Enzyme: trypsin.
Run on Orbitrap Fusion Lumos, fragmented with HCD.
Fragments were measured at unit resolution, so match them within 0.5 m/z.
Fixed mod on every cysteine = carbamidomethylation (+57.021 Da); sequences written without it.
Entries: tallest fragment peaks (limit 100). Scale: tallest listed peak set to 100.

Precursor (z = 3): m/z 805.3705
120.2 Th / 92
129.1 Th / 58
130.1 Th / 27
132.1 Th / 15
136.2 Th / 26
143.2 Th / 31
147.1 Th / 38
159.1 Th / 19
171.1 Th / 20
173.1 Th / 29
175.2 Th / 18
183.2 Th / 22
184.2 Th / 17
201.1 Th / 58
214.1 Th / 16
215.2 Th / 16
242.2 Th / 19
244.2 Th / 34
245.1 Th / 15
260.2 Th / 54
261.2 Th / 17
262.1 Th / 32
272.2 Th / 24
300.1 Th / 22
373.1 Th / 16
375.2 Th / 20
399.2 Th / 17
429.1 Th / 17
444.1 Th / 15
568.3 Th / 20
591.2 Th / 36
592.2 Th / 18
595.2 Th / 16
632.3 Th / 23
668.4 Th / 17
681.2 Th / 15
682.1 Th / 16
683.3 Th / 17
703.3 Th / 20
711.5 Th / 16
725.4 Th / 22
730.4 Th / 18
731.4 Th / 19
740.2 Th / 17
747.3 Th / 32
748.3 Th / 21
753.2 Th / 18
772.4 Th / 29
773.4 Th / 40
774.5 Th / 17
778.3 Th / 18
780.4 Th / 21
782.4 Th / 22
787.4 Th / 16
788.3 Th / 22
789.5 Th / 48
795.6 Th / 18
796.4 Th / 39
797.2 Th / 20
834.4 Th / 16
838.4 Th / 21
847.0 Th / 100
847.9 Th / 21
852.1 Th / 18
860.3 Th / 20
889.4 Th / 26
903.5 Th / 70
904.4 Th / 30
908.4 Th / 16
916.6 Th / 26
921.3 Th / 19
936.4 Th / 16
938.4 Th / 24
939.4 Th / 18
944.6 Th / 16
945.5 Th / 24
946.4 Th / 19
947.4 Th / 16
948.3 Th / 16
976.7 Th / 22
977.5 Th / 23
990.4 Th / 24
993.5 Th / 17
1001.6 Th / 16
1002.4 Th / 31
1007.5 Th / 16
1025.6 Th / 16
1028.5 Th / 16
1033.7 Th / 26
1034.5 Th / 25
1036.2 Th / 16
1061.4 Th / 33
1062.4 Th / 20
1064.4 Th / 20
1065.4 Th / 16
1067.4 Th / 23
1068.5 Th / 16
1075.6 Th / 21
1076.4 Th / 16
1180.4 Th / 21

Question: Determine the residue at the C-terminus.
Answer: It is lysine (K).

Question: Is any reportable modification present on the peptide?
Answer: The answer is yes: oxidation on M5.

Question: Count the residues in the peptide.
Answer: Residue count: 20.

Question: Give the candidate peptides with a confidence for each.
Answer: EAFNM[Oxidation]IDQNRDGFIDQEDLK - very high

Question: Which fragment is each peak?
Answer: 147.1 is y1, 260.2 is y2, 375.2 is y3, 632.3 is y5, 747.3 is y6, 860.3 is y7, 1007.5 is y8, 1064.4 is y9, 668.4 is y11²⁺, 725.4 is y12²⁺, 789.5 is y13²⁺, 847.0 is y14²⁺, 903.5 is y15²⁺, 201.1 is b2, 834.4 is b14²⁺, 129.1 is y1-H2O, 242.2 is y2-H2O, 591.2 is b5-H2O, 1061.4 is b9-H2O, 173.1 is a2, 120.2 is imm F, 592.2 is b5-H2O 13C, 748.3 is y6 13C, 1062.4 is b9-H2O 13C, 1065.4 is y9 13C

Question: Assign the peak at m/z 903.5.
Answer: The ion y15²⁺ accounts for m/z 903.5: the last 15 residues (IDQNRDGFIDQEDLK), charge 2+.

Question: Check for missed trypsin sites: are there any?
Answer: Cleavage did not occur after R10; the total is 1.

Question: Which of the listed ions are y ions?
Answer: y1, y2, y3, y5, y6, y7, y8, y9, y11, y12, y13, y14 and y15.